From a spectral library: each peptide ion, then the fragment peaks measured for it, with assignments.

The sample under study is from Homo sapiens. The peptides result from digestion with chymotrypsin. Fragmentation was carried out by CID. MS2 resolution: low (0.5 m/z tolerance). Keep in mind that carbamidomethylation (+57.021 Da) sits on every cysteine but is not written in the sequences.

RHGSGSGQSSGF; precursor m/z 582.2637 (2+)
223.11; 5 (y2)
265.14; 4
274.12; 4
283.18; 7
294.15; 10 (b2)
301.15; 15
328.90; 4
351.23; 3 (b3)
366.57; 7
367.27; 5
379.21; 4 (y4-18)
384.20; 32 (b8(2+))
385.01; 8
397.20; 6 (y4)
401.29; 4
402.28; 8
417.27; 4
418.46; 5
419.17; 10
420.20; 16 (b4-18)
427.93; 13 (b9(2+))
435.34; 4
437.10; 11
438.30; 4
439.44; 4
444.63; 3
453.48; 18
454.33; 3
457.50; 4
462.50; 23
471.46; 16 (b10(2+))
481.94; 5
491.00; 37
491.83; 6
500.07; 36 (b11(2+))
509.01; 5
521.28; 4
529.17; 4
538.36; 6
539.25; 6
546.36; 7
547.33; 11
548.32; 6
551.28; 6
555.52; 10
556.42; 4
559.46; 7
560.18; 4
564.45; 42
565.27; 100 (b6-17 or y6-17)
566.26; 15
568.29; 4
571.26; 3
573.52; 48 (parent-18(2+))
574.35; 23
615.28; 4
726.30; 3 (y8)
767.41; 22 (b8)
768.37; 13 (b8 iso1)
854.39; 9 (b9)
855.42; 6 (b9 iso1)
870.36; 15 (y10)
871.39; 10 (y10 iso1)
872.44; 5
Match confidence: 99%

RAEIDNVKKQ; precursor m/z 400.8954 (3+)
129.16; 6
130.05; 4
147.13; 5 (y1)
186.15; 5
200.21; 3 (a2)
214.15; 2
228.18; 5 (b2)
229.16; 2
235.17; 8
236.21; 12
251.61; 3
257.13; 4 (y2-18)
263.22; 4
264.16; 6
275.22; 5 (y2)
286.32; 5
291.43; 2
300.36; 12 (y5-17(2+))
308.84; 28 (y5(2+))
329.22; 2 (a3)
340.44; 3
343.39; 3
344.32; 4
345.27; 2
349.08; 4
356.18; 2
357.26; 19 (b3)
358.27; 4 (b3 iso1)
365.15; 13
366.26; 5
368.26; 3
377.46; 2
378.70; 4
379.62; 2
381.37; 2
383.22; 100
384.27; 5
386.09; 13
389.41; 22
392.02; 23
392.78; 12
395.16; 23 (parent-18(3+))
414.20; 2
422.92; 6 (y7(2+))
470.28; 12 (b4)
471.23; 3 (b4 iso1)
473.36; 2
502.34; 5 (y4)
519.07; 3
527.77; 13 (b9(2+))
528.40; 9
537.03; 28
542.91; 6
571.48; 3
573.31; 4
585.34; 27 (b5)
586.28; 6 (b5 iso1)
588.34; 10
599.35; 2
616.37; 4 (y5)
699.35; 10 (b6)
700.39; 3 (b6 iso1)
798.39; 7 (b7)
926.55; 3 (b8)
Match confidence: 99%

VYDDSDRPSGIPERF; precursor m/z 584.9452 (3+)
235.18; 8 (a2)
263.19; 5 (b2)
274.83; 2 (y4(2+))
367.19; 1
378.21; 2
387.26; 4
426.33; 2
436.24; 1
438.29; 3
451.67; 2
454.26; 5
472.48; 1
484.37; 1
493.23; 1
502.89; 1
510.31; 1
514.87; 1
517.90; 2
519.34; 3
523.44; 2
524.24; 1
530.06; 3
532.21; 2
541.29; 2
546.95; 2
548.28; 12 (y4)
549.32; 5 (y4 iso1)
552.20; 2
555.22; 2
557.24; 1
563.62; 10
567.21; 7
568.27; 4
569.51; 1
573.40; 4
574.27; 2
575.60; 2
576.51; 5
578.96; 1
589.38; 1
594.44; 1
598.75; 2
603.53; 7 (b11(2+))
629.33; 2
630.71; 4
631.47; 3
686.34; 1
688.54; 11 (y12(2+))
689.40; 2
709.21; 2
726.28; 1
737.04; 4
738.05; 1
739.12; 4
746.09; 100 (y13(2+))
747.00; 17
769.83; 1
771.31; 1
794.64; 1
820.61; 1
827.66; 16 (y14(2+))
828.42; 3
832.59; 1
851.37; 1
Match confidence: 99%

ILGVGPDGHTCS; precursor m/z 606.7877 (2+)
320.16; 6
324.18; 7
355.23; 5 (a4)
380.23; 4
395.16; 10
403.40; 4
406.40; 6
418.68; 6
423.25; 7
458.35; 5
461.22; 4
467.51; 28
475.18; 4
476.08; 4
476.78; 8
478.32; 9
480.32; 7
483.38; 4
490.33; 6
491.54; 4
494.28; 35
500.97; 7
501.95; 10
505.34; 17
508.28; 45
518.25; 6
531.79; 9
533.00; 11
534.15; 7
536.40; 8
540.49; 5
541.71; 12
542.69; 4
547.01; 4
550.33; 26 (y11(2+))
554.22; 7
561.36; 16 (y5)
562.32; 22
563.27; 5
566.44; 8
570.17; 7
571.18; 5
572.29; 8
574.24; 5
579.30; 85
588.46; 8
589.30; 100
590.13; 10
590.98; 7
595.09; 10
597.58; 34 (parent-18(2+))
598.45; 21
600.75; 7
764.82; 7
772.49; 4
773.37; 9 (y7)
780.21; 4
830.29; 18 (y8)
836.46; 4
952.47; 5
986.42; 11 (y10)
987.48; 4 (y10 iso1)
1002.51; 24
1003.49; 4
Match confidence: 99%

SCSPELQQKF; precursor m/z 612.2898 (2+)
244.11; 7
248.11; 12 (b2)
294.16; 7 (y2)
335.16; 11 (b3)
385.26; 5
422.28; 6 (y3)
472.76; 8
479.72; 14 (y8-18(2+))
480.37; 11
481.29; 5
489.32; 5
508.31; 6
513.19; 8
513.89; 11
521.59; 7
522.30; 33
523.01; 10
530.24; 7
531.43; 7
532.43; 5
539.39; 5
547.07; 6
550.30; 9 (y4)
551.30; 6
552.32; 5
553.32; 6
558.36; 10
561.21; 7 (b5)
569.15; 7
576.67; 7
579.36; 7
585.60; 5
589.56; 8
590.47; 7
591.63; 9
594.49; 21
595.37; 18
596.38; 5
600.43; 6
601.09; 6
603.65; 100 (parent-18(2+))
604.40; 20
606.44; 8
656.25; 5 (b6-18)
663.40; 7 (y5)
664.40; 5
666.29; 5
674.29; 11 (b6)
675.38; 5 (b6 iso1)
789.51; 6
802.36; 9 (b7)
803.41; 5 (b7 iso1)
804.41; 5
860.11; 7
868.64; 16
889.49; 32 (y7)
890.51; 23
930.41; 13 (b8)
931.43; 7 (b8 iso1)
944.51; 16
976.54; 36 (y8)
977.54; 28 (y8 iso1)
978.53; 5
1043.53; 8
Match confidence: 99%